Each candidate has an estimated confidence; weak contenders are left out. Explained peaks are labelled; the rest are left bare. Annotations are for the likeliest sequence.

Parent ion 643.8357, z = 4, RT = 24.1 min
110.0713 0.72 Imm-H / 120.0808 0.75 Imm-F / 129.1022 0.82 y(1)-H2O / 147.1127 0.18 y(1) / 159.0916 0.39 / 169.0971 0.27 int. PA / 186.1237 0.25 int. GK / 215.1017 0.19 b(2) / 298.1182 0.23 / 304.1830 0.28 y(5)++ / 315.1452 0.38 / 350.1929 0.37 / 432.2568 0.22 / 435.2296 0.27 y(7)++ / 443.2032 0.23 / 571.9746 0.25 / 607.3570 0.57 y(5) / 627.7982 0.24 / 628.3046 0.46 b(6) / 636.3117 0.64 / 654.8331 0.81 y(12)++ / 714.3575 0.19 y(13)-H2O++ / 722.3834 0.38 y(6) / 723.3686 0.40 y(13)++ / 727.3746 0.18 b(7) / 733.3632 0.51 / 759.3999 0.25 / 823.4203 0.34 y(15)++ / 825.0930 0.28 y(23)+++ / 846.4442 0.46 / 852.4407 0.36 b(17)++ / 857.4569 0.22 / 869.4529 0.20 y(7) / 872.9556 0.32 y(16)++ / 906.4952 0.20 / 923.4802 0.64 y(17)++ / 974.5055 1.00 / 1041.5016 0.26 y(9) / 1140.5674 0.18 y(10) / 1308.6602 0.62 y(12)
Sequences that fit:
* VDGKNNVTVTVHPAVGDFDGFQKK, probability 99%
PTMs: none; Chemical formula: C114H178N32O36; Mass error: +2.2 ppm; Bonds covered: 14 of 23; Species: Akkermansia muciniphila; Neutral mass: 2571.314 Da
Another precursor seems to contribute: WQQIWDERK, 2+, precursor 644.83. Ions: 315.1452 b(2); 432.2568 y(3); 443.2032 b(3); 733.3632 y(5); 846.4442 y(6); 974.5055 y(7)

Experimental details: Sample species: Akkermansia muciniphila ATCC BAA-835. The sample: strain: MucT (ATCC BAA-835); material: cells; medium: basal medium; treatment: vehicle control; time: 12 h. Enzymatic digestion was performed using trypsin. The mass spectrometer used was Orbitrap Exploris 480, with HCD as the fragmentation method.